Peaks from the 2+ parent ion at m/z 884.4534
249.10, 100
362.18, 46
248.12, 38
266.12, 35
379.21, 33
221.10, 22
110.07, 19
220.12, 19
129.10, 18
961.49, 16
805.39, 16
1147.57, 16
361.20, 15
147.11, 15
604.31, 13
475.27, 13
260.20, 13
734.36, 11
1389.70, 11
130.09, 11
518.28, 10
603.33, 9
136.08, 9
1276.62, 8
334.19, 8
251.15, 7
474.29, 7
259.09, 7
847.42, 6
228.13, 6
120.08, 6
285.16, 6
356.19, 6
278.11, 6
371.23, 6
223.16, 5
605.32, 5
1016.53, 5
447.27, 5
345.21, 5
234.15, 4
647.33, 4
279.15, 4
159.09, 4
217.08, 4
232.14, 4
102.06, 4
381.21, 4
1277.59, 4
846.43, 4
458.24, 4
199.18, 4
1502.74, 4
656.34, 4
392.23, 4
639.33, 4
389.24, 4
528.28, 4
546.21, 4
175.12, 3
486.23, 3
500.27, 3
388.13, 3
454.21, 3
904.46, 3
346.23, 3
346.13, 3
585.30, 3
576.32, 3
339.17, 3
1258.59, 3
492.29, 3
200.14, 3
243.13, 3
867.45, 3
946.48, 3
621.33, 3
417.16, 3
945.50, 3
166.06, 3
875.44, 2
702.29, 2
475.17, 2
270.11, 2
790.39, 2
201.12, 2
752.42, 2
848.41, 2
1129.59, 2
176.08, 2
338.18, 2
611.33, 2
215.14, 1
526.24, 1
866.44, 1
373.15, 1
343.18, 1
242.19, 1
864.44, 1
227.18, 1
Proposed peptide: QHILEWGVASEEELK [confident]
Calculated monoisotopic mass: 1766.8839 Da; Precursor error: +4.7 ppm; Share of listed intensity explained: 76%; Observed mass: 1766.892 Da; Order not shown by the fragments: Q1-H2
Ions assigned: 102.06 imm E, 110.07 imm H, 129.10 y1-H2O, 130.09 y1-NH3, 147.11 y1, 159.09 imm W, 199.18 int IL-CO, 215.14 int LE-CO, 217.08 int SE, 223.16 int HI-CO, 227.18 int IL, 228.13 int GVA, 242.19 y2-H2O, 243.13 int LE, 248.12 b2-H2O, 249.10 b2-NH3, 251.15 int HI, 259.09 int EE, 260.20 y2, 266.12 b2, 343.18 int WGV, 346.13 int SEE, 361.20 b3-H2O, 362.18 b3-NH3, 371.23 y3-H2O, 379.21 b3, 388.13 int EEE, 389.24 y3, 417.16 int ASEE, 474.29 b4-H2O, 475.17 int SEEE, 475.27 b4-NH3, 486.23 int LEWG, 492.29 b4, 500.27 y4-H2O, 518.28 y4, 603.33 b5-H2O, 604.31 b5-NH3, 647.33 y5, 734.36 y6, 790.39 b6-NH3, 805.39 y7, 846.43 b7-H2O, 847.42 b7-NH3, 864.44 b7, 875.44 precursor-H2O++, 904.46 y8, 945.50 b8-H2O, 946.48 b8-NH3, 961.49 y9, 1016.53 b9-H2O, 1147.57 y10, 1258.59 y11-H2O, 1276.62 y11, 1389.70 y12

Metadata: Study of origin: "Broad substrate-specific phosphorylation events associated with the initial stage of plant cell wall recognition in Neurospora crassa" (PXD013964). Origin (species): Neurospora crassa. The sample: strain: FGSC 2489; genotype: wild type; medium: Vogel's salts, pre-grown on 2% sucrose; treatment: cellobiose; dose: 0.5%; time: 2 minute. The digesting enzyme was trypsin. Instrument for these spectra: Q Exactive.